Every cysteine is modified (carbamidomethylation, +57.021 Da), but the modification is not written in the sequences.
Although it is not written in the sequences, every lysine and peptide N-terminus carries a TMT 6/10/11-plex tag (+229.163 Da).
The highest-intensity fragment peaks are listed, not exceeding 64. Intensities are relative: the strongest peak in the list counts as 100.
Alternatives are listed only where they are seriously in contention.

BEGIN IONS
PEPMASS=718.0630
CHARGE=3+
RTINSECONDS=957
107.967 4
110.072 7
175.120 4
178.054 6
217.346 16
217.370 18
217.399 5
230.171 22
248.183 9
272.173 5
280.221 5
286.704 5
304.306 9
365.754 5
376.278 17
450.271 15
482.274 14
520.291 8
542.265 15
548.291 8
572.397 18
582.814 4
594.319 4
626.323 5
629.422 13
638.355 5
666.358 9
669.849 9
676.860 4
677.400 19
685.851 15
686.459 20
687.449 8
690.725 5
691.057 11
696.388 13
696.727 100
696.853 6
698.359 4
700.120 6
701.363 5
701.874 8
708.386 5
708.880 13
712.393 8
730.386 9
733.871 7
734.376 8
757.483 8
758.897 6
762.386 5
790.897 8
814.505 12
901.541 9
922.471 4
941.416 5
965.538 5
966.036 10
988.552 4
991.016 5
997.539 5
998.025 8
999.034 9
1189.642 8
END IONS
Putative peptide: KM[Oxidation]NDSNSSGAGGPVK (firm)
Calculated mass: 2151.1563 Da; Mass error: +5.1 ppm; Explained intensity: 45%; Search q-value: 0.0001; Species: Rattus norvegicus; Precursor neutral mass: 2151.167 Da; Stretches of unproven order: K1-D4, S5-N6, P13-V14
Assignments:
m/z 696.727: parent-CH4SO^3
m/z 230.171: intact tag
m/z 572.397: y3
m/z 376.278: y1
m/z 482.274: b4^2
m/z 629.422: y4
m/z 814.505: y7
m/z 901.541: y8
m/z 669.849: b8^2
m/z 1189.642: y11
m/z 734.376: b10^2 isotope
m/z 757.483: y6
m/z 712.393: parent-NH3^3
m/z 790.897: b12^2
m/z 733.871: b10^2
m/z 626.323: b7^2
m/z 762.386: b11^2
m/z 286.704: y3^2
m/z 701.363: y13-NH3^2
m/z 698.359: b9^2
m/z 582.814: b6^2

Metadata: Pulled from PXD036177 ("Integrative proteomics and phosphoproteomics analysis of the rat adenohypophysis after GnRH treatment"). Origin (species): Rattus norvegicus. The sample: material: adenohypophysis; multiplexed conditions: negative control and GnRH (gonadorelin) treated. Cleaved with trypsin. Fragmentation: HCD; instrument: Q Exactive HF.